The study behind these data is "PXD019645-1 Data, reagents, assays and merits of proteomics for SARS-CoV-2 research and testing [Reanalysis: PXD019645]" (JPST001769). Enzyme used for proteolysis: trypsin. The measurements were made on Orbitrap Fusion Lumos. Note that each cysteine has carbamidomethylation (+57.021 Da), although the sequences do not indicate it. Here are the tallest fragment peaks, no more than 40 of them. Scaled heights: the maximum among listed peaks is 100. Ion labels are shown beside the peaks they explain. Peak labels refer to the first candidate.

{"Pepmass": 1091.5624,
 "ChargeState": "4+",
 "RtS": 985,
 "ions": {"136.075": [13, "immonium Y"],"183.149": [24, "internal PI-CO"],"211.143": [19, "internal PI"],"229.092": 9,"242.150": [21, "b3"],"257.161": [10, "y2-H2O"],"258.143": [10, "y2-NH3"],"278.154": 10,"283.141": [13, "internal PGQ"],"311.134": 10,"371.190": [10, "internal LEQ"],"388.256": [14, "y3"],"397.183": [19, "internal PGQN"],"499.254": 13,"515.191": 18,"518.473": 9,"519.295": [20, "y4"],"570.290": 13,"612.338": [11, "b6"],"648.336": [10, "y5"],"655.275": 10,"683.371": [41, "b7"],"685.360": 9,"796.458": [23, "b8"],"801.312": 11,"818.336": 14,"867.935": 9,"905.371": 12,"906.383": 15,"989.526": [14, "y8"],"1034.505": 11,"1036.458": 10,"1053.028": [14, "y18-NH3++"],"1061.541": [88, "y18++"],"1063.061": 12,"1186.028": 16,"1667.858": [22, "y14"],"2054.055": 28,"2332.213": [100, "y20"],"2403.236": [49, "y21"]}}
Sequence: LAGLEQAILSPGQNSGNYFAPIPLEDHAENKVDILEMLQK
Confidence: 0.90
Alternatives: none
Modifications: none; Calculated mass: 4362.2206 Da; Matched intensity: 69%; Backbone bonds with an ion: 12 of 39